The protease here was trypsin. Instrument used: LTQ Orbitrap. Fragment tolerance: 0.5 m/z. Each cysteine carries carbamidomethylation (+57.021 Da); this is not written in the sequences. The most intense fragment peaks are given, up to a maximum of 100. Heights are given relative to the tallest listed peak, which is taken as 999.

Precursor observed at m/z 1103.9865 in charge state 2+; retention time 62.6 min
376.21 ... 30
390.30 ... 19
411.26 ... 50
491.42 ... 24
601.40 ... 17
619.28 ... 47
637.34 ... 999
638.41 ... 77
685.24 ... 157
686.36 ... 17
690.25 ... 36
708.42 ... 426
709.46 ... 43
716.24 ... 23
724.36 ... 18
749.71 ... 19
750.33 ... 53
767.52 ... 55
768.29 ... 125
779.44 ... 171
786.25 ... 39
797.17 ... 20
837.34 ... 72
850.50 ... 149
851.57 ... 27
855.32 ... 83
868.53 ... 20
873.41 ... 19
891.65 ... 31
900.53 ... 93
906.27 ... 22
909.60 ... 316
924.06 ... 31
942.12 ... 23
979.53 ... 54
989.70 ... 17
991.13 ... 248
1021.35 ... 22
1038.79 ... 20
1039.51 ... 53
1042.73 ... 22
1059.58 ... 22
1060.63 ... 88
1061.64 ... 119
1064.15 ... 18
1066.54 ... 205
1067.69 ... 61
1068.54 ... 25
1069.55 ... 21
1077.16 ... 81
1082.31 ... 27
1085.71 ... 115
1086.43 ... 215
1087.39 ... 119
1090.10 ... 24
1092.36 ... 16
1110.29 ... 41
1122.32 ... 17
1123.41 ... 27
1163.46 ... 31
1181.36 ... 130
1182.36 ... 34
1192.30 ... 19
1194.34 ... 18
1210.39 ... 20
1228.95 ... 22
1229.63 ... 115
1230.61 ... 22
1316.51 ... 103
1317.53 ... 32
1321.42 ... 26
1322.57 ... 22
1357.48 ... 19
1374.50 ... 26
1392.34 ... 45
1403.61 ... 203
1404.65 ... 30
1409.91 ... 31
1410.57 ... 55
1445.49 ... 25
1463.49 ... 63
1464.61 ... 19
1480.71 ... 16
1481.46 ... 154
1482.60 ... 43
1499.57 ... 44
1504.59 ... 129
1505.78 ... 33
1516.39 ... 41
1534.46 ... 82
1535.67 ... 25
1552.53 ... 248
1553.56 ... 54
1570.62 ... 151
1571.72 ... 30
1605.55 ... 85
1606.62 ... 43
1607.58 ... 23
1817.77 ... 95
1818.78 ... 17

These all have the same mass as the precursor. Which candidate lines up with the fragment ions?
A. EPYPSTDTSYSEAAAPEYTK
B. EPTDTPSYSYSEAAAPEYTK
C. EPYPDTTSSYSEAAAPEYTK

C. Number of matched b and y ions: 20 for A, 16 for B and 22 for C.

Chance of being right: 99%
Interpreted peaks: 411.26 = y3 | 619.28 = y5-18 | 637.34 = y5 | 638.41 = y5 M+1 | 685.24 = b6-18 | 686.36 = b6-18 M+1 | 690.25 = y6-18 | 708.42 = y6 | 709.46 = y6 M+1 | 779.44 = y7 | 786.25 = b7-18 | 850.50 = y8 | 851.57 = y8 M+1 | 873.41 = b8-18 | 900.53 = y17-18^2+ | 909.60 = y17^2+ | 979.53 = y9 | 991.13 = y18^2+ | 1039.51 = y19^2+ | 1066.54 = y10 | 1067.69 = y10 M+1 | 1123.41 = b10-18 | 1210.39 = b11-18 | 1229.63 = y11 | 1230.61 = y11 M+1 | 1316.51 = y12 | 1317.53 = y12 M+1 | 1357.48 = b12 | 1403.61 = y13 | 1404.65 = y13 M+1 | 1410.57 = b13-18 | 1481.46 = b14-18 | 1482.60 = b14-18 M+1 | 1499.57 = b14 | 1504.59 = y14 | 1505.78 = y14 M+1 | 1552.53 = b15-18 | 1553.56 = b15-18 M+1 | 1570.62 = b15 | 1571.72 = b15 M+1 | 1605.55 = y15 | 1606.62 = y15 M+1 | 1817.77 = y17 | 1818.78 = y17 M+1